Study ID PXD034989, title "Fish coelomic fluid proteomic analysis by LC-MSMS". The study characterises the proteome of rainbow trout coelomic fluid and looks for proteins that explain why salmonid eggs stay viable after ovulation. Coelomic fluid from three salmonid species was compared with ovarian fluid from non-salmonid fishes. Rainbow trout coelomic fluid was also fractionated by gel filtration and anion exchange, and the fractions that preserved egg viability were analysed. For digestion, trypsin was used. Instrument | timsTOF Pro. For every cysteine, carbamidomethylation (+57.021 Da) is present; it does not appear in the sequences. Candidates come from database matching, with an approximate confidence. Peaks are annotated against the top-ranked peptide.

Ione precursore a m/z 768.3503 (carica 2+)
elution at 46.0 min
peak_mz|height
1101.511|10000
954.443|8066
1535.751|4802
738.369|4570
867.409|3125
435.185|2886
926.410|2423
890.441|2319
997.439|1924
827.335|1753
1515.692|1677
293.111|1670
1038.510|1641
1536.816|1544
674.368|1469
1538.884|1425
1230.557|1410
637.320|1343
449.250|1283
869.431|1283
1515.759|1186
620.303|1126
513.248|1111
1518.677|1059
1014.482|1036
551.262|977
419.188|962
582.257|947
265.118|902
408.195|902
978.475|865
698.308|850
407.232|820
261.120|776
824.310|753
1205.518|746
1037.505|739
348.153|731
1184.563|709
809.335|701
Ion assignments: 1101.511 [y9], 954.443 [y8], 738.369 [y6], 867.409 [y7], 435.185 [b4], 890.441 [y8-CH4SO], 293.111 [int(YE)], 674.368 [y6-CH4SO], 1230.557 [y10], 637.320 [y5], 620.303 [y5-NH3], 551.262 [y9 2+], 582.257 [b5], 265.118 [int(YE-CO)], 407.232 [y3]
Best candidate: AAYEFSETETM[+15.9949]LK (secure)
Modified residues: oxidation on M11
Elemental formula: C67H102N14O25S
Calculated mass: 1534.6861 Da
Intensity explained: 56%
Bonds covered: 7 of 12
Residues the ladder does not order: A1-Y3, E9-T10, M11-K13